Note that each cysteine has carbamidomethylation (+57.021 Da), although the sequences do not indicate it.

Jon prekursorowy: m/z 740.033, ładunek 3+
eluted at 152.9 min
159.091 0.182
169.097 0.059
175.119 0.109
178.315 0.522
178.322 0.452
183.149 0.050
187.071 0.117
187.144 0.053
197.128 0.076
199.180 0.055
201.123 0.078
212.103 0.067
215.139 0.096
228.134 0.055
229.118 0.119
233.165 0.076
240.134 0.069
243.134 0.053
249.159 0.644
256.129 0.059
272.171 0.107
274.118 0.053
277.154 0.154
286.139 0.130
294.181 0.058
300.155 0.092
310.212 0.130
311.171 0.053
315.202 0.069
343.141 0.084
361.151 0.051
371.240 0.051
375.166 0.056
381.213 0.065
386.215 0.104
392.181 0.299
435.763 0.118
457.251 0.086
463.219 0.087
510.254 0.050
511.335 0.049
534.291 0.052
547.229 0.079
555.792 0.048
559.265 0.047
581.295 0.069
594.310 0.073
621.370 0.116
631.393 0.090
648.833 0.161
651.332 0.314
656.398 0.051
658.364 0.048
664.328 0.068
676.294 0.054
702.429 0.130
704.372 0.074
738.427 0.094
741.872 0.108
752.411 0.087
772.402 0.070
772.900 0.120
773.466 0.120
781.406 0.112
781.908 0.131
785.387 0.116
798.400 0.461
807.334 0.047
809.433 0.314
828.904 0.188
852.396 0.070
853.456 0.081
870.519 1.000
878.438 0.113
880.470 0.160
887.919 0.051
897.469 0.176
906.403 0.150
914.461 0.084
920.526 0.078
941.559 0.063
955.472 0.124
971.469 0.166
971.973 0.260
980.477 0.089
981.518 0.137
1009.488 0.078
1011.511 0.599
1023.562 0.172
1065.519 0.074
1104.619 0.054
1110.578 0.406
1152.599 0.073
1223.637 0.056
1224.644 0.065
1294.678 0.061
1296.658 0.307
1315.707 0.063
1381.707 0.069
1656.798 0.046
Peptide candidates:
1. YLDAVSSWWVNVFGHANPR - more likely than not, 75%
2. YIDAVSSWWVNVFGHANPR - less likely, 25%
The I/L forms fit the peaks equally well.
Annotated peaks (first sequence):
ion	m/z
W immonium	159.091
y1	175.119
a2	249.159
y2	272.171
b2	277.154
int DAV	286.139
int LDA	300.155
int SSW-H2O	343.141
int SSW	361.151
y3	386.215
b3	392.181
y4	457.251
b4	463.219
int SSWW	547.229
y10(2+)	555.792
int SWWV	559.265
y5	594.310
y11(2+)	648.833
y6	651.332
y12(2+)	741.872
y13(2+)	785.387
y7	798.400
y14(2+)	828.904
y15(2+)	878.438
y8	897.469
y17(2+)	971.469
y17(2+) 13C	971.973
y9	1011.511
y10	1110.578
y11	1296.658
y14	1656.798

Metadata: Conditions of this sample: organism: Homo sapiens; method: Orbitrap Fusion Lumos, trypsin digest, EThcD. Proteins were cut into peptides with trypsin. These are HCD spectra.